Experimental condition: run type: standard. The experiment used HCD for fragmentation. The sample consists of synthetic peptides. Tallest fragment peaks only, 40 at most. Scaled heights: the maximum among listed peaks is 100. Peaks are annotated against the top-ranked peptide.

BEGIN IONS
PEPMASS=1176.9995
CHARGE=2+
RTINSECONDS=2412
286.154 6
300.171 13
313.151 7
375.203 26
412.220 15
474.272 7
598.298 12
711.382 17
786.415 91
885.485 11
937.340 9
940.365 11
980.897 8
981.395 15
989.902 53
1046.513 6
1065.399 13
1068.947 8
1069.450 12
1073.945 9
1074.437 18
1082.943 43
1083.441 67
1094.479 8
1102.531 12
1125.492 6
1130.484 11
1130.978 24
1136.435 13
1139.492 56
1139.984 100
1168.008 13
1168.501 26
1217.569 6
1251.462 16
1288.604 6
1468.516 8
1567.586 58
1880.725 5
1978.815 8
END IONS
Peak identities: 286.154 (internal VW), 300.171 (internal WL), 313.151 (internal PSQ), 375.203 (y3), 412.220 (internal VPSQ), 474.272 (y4), 598.298 (internal PSQVW), 711.382 (internal PSQVWL), 786.415 (y7), 885.485 (y8), 937.340 (b8), 940.365 (b18^2), 980.897 (b19-H2O^2), 981.395 (b19-NH3^2), 989.902 (b19^2), 1065.399 (b10), 1073.945 (b20-H2O^2), 1074.437 (b20-NH3^2), 1082.943 (b20^2), 1083.441 (b20^2 M+1), 1102.531 (y10), 1130.484 (b21-H2O^2), 1130.978 (b21-NH3^2), 1136.435 (b11), 1139.492 (b21^2), 1139.984 (b21^2 M+1), 1217.569 (y11), 1251.462 (b12), 1288.604 (y12), 1468.516 (b14), 1567.586 (b15)
What it could be:
1) MEKDSGC(cam)EGAADGC(cam)VPSQVWLG - very likely
Mods: carbamidomethylation on C7 and carbamidomethylation on C14 | Theoretical neutral mass: 2351.9821 Da | Error: +1.0 ppm | Order not fixed by the main ion series: M1-E8, G9-A10, G13-C14, P16-Q18